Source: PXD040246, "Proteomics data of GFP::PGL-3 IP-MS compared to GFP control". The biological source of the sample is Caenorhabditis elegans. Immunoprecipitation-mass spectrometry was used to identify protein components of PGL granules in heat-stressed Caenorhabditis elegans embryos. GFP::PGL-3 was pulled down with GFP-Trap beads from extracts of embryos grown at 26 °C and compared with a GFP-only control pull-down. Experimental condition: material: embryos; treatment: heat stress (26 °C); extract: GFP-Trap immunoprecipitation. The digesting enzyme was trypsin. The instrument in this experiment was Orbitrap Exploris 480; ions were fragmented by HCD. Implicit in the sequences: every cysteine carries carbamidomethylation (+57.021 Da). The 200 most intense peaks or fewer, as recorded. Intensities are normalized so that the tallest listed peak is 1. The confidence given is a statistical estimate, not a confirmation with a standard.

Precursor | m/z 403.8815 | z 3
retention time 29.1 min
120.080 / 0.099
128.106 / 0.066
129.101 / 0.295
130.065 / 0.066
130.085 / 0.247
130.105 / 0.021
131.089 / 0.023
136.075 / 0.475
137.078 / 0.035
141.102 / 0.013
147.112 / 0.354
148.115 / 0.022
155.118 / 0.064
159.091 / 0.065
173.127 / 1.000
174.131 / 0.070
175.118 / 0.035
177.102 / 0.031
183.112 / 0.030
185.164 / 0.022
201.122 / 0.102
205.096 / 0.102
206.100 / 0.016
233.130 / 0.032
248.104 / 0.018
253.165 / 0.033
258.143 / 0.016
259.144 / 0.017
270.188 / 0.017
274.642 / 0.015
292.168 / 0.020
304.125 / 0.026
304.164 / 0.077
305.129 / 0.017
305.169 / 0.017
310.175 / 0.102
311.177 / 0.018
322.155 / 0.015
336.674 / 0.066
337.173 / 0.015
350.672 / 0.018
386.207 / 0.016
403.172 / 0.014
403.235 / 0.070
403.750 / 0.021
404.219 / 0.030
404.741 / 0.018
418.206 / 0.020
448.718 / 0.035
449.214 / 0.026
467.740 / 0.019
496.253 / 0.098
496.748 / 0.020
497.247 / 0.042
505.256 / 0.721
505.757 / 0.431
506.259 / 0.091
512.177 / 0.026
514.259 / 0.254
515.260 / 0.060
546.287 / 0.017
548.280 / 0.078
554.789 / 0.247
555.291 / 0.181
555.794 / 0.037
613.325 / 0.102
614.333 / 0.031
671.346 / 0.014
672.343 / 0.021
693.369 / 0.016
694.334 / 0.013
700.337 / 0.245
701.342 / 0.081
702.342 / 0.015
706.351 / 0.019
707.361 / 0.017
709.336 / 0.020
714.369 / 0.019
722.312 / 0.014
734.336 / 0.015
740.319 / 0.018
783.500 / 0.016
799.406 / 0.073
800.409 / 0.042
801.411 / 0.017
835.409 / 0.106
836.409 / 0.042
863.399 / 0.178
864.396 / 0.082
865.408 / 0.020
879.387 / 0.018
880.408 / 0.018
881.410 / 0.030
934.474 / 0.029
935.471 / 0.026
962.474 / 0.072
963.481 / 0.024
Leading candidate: TVIREDWYK (99%)
Chemical formula: C56H84N14O16 | Precursor error: +3.1 ppm | Intensity explained: 65% | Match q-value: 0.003 | Protein match: Dimethylglycine dehydrogenase, mitochondrial (CELE_Y37E3.17, A0A486WWC6)
Assignments: y1-H2O (129.10), y1-NH3 (130.09), y1-H2O isotope (130.11), y1-NH3 isotope (131.09), imm Y (136.08), imm Y isotope (137.08), y1 (147.11), y1 isotope (148.12), imm W (159.09), a2 (173.13), a2 isotope (174.13), b2-H2O (183.11), b2 (201.12), int. IR (270.19), y2 (310.18), y2 isotope (311.18), y7+++ (337.17), y6++ (448.72), y3 (496.25), y7++ (505.26), y7++ isotope (505.76), y7++ 2nd isotope (506.26), int. IRED (514.26), int. IRED isotope (515.26), y8++ (554.79), y8++ isotope (555.29), y8++ 2nd isotope (555.79), b6 (714.37), y5-H2O (722.31), y5 (740.32), y6-NH3 (879.39)